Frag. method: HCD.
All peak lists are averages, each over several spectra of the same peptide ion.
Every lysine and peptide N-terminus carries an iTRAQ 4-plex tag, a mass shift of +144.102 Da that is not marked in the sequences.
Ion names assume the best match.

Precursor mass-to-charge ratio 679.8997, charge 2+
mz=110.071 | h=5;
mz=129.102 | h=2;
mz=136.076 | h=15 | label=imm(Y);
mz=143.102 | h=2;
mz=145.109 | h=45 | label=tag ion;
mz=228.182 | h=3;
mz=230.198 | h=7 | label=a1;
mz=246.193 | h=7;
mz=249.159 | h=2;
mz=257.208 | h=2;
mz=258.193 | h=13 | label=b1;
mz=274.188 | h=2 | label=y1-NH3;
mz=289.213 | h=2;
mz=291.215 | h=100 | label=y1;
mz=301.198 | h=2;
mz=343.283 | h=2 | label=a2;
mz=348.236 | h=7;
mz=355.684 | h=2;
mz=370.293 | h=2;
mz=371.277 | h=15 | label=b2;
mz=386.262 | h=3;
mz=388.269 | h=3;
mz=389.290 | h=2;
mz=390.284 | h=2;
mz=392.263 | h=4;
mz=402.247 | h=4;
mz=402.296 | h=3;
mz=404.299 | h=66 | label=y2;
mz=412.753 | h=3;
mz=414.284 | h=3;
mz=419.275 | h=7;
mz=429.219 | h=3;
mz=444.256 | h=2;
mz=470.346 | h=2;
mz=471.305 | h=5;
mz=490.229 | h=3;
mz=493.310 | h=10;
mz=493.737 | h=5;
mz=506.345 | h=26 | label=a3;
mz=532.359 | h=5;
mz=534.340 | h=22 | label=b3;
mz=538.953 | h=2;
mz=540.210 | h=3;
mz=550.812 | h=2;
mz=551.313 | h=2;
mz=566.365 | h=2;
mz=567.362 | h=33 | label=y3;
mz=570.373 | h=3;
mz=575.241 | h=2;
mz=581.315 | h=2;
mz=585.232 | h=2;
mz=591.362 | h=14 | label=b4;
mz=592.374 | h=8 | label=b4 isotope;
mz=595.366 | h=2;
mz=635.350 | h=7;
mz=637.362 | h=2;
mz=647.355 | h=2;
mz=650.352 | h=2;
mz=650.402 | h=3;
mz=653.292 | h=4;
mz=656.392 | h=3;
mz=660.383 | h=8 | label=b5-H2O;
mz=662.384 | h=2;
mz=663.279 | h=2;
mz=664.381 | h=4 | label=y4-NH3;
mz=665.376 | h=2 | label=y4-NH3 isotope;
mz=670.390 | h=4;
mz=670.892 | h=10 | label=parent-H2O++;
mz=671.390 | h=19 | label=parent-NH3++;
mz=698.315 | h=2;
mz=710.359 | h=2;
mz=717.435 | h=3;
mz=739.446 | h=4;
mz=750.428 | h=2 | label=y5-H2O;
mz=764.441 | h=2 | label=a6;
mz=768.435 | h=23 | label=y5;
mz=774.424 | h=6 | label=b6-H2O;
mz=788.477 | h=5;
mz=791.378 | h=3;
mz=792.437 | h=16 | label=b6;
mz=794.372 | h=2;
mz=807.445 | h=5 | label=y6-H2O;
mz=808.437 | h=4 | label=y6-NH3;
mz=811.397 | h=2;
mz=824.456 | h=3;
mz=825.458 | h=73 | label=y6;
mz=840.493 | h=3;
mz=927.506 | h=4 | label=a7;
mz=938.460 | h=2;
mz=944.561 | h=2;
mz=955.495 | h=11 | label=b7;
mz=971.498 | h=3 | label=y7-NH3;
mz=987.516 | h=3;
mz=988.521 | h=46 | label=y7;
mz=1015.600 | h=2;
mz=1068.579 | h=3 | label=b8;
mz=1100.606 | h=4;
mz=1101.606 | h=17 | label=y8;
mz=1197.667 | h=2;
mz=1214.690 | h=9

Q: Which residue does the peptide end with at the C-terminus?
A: Lysine, symbol K.

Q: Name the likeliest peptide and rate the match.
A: LLYGSNYLK (confidence 99%)

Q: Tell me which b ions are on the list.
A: b1, b2, b3, b4, b6, b7 and b8.